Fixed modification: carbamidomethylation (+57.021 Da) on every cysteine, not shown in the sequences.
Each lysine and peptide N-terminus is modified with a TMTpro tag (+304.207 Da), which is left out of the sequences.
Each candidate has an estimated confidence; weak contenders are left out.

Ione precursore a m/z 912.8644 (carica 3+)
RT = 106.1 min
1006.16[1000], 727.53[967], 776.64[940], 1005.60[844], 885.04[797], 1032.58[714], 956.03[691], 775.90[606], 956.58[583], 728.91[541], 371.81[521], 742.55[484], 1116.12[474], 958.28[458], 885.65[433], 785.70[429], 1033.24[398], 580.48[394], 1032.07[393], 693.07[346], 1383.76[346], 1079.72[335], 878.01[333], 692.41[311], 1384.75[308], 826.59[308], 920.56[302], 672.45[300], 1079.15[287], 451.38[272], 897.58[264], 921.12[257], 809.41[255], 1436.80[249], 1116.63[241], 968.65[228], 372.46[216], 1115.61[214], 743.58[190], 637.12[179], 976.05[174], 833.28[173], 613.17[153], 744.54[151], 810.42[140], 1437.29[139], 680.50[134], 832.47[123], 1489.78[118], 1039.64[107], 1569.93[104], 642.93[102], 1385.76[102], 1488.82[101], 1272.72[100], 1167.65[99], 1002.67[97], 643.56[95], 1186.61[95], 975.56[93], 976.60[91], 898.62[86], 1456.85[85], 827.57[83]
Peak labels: 727.53 is y3, 776.64 is b14-H2O^2, 1005.60 is b19^2, 885.04 is b16^2, 956.03 is b18^2, 728.91 is b13^2, 785.70 is b14^2, 580.48 is y2, 826.59 is y4, 920.56 is b17^2, 672.45 is b12^2, 1079.15 is b20^2, 451.38 is y1, 897.58 is y5, 809.41 is y4-NH3, 1116.63 is b9, 968.65 is y6, 637.12 is b11^2, 810.42 is y4-NH3 isotope, 832.47 is b5, 1039.64 is y7, 1569.93 is b14, 1272.72 is b11, 1167.65 is y8, 1002.67 is b7, 898.62 is y5 isotope, 1456.85 is b13, 827.57 is y4 isotope
Peptide call: VEEGIVAGGGVALIQAAAVFEK (confidence 90%)
Elemental formula: C112[13C]14H208N26[15N]4O36
Monoisotopic mass: 2735.5719 Da
Mass error: -0.2 ppm
Bonds covered: 14 of 21
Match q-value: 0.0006
Protein: Chaperonin GroEL (groEL, A0A291QB28)
Location: 405-426
Species: Streptomyces formicae
Neutral mass: 2735.571 Da
Cleavage: one end was not made by the enzyme

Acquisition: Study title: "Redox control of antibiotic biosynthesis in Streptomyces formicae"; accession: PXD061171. The biological source of the sample is Streptomyces formicae. Peptides were generated by digestion with trypsin. Recorded with CID fragmentation (instrument: Orbitrap Eclipse). Fragments were measured at unit resolution, so match them within 0.5 m/z.